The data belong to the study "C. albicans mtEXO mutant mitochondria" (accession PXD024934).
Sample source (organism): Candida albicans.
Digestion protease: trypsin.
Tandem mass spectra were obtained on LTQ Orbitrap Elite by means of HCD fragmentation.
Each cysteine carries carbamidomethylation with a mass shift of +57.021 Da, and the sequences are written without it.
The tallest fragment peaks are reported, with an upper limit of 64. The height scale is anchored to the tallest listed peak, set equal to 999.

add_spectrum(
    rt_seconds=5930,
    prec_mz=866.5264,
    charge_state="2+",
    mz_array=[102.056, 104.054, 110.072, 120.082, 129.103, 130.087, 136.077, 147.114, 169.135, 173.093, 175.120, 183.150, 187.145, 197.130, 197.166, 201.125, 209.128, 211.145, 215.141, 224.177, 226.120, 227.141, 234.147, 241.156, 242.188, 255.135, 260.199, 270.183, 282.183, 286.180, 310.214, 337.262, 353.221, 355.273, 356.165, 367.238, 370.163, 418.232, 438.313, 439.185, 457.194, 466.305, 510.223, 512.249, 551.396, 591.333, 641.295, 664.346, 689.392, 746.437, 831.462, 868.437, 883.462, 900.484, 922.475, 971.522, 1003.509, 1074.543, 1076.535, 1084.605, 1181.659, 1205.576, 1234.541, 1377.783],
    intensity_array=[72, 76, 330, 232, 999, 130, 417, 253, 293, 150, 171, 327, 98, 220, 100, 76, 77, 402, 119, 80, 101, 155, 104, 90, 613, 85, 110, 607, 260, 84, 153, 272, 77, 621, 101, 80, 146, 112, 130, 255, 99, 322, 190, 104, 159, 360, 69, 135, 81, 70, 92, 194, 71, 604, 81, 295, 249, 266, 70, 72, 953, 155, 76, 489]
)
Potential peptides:
1. LKLPVPIAPNSNVELK (secure, 99%)
PTMs: none; Precursor error: +5.1 ppm; Bonds covered: 9 of 15; From protein: Dolichyl-diphosphooligosaccharide--protein glycosyltransferase subunit 1 (OST1, A0A1D8PK87); Residues: 105-120
Explained peaks: Imm-E (102.056), y1-H2O (129.103), y1-NH3 (130.087), y1 (147.114), b2-H2O (224.177), b2 (242.188), y2 (260.199), internal-PIA (282.183), internal-LPV (310.214), b3-H2O (337.262), b3 (355.273), internal-KLPV (438.313), internal-PNSNV (512.249), b5 (551.396), y11²⁺ (591.333), internal-PNSNVE (641.295), y6 (689.392), y8-NH3 (883.462), y8 (900.484), y9 (971.522), y10 (1084.605), y11 (1181.659), y13 (1377.783)